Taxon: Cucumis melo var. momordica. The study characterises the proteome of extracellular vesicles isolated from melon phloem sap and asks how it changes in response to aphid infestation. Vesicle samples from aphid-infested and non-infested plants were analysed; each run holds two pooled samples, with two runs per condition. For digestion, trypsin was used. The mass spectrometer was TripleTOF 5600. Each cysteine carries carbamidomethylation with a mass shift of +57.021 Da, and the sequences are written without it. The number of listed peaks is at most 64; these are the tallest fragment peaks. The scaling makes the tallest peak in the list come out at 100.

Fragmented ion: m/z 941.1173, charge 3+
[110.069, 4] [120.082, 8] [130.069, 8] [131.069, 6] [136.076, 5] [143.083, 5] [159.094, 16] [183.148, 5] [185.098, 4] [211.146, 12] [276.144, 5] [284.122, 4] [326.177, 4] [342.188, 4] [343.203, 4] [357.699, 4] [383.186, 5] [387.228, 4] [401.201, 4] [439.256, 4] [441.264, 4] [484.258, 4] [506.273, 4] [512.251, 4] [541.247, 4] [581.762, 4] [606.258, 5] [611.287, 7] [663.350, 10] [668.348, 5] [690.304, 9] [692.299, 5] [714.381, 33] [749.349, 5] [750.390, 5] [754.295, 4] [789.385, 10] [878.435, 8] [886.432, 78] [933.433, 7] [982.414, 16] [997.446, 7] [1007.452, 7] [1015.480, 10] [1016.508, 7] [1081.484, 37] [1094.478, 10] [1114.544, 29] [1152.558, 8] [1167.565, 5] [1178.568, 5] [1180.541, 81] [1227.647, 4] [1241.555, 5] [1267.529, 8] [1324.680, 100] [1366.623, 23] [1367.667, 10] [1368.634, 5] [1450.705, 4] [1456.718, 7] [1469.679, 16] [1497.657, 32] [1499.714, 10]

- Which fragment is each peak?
  m/z 130.069: y2-17^2+
m/z 136.076: imm Y
m/z 159.094: imm W
m/z 183.148: internal PI-28
m/z 211.146: internal PI
m/z 342.188: internal MPI
m/z 439.256: internal PIVE
m/z 541.247: b9^2+
m/z 581.762: b10-18^2+
m/z 611.287: internal PPWTE
m/z 690.304: b6
m/z 749.349: b12^2+
m/z 789.385: y6
m/z 886.432: y7
m/z 982.414: b8
m/z 997.446: y8-18
m/z 1015.480: y8
m/z 1081.484: b9
m/z 1114.544: y9
m/z 1152.558: a10
m/z 1167.565: y19^2+
m/z 1180.541: b10
m/z 1227.647: y10
m/z 1324.680: y11
m/z 1366.623: b11
m/z 1469.679: a12
m/z 1497.657: b12

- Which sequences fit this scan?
  TRTESDYEVVWMPIVEPPWTEEK 99%

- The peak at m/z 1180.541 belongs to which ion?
  The ion b10 accounts for m/z 1180.541: the first 10 residues (TRTESDYEVV), charge 1+.

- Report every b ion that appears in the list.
  b6, b8, b9, b10, b11 and b12.

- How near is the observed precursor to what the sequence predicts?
  The theoretical value, m/z 941.1178, yields a relative error of -0.6 ppm.